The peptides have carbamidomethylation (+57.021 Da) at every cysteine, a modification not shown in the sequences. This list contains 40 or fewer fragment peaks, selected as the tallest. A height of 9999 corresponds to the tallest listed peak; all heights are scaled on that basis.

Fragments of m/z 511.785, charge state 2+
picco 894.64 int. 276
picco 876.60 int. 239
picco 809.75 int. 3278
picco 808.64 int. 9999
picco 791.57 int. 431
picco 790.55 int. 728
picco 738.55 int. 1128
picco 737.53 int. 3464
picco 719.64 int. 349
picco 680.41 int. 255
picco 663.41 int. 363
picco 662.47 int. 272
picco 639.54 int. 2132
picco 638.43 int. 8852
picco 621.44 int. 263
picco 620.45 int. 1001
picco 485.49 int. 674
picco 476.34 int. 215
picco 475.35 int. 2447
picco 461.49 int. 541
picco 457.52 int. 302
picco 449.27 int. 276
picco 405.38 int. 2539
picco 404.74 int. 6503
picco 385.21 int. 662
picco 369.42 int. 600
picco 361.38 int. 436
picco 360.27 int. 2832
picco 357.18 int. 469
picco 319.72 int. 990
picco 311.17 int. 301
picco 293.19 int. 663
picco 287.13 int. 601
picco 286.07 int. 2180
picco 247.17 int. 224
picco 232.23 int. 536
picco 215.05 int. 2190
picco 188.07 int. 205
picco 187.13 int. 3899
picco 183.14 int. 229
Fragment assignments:
m/z 360.27: y3 +GRK
m/z 475.35: y4 +D
m/z 638.43: y5 +Y
m/z 319.72: y5²⁺
m/z 737.53: y6 +V
m/z 369.42: y6²⁺
m/z 808.64: y7 +A
m/z 404.74: y7²⁺
m/z 461.49: y8²⁺ +I
m/z 215.05: b2 +TI
m/z 286.07: b3 +A
m/z 385.21: b4 +V
m/z 663.41: b6 +YD
m/z 876.60: b8 +GR
m/z 620.45: y5-H2O
m/z 790.55: y7-H2O
m/z 187.13: a2
m/z 361.38: y3 13C
m/z 476.34: y4 13C
m/z 639.54: y5 13C
m/z 738.55: y6 13C
m/z 809.75: y7 13C
Potential peptides:
1. TIAVYDGRK (secure)
Bond coverage: 7 of 8
Source protein: Small ribosomal subunit protein uS19 (rpsS, P21476)
Position in protein: 48-56
Protein's organism: Bacillus subtilis
Observed mass: 1021.555 Da

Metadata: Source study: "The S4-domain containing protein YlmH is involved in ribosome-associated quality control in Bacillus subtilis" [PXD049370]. Sampled organism(s): Bacillus subtilis subsp. subtilis str. 168. Conditions of this sample: strain: 168; material: cells; medium: LB; extract: anti-FLAG affinity pull-down, in-gel tryptic digest. Proteolysis: trypsin. Data were collected on Q Exactive Plus. Fragment m/z values are accurate only to about 0.5.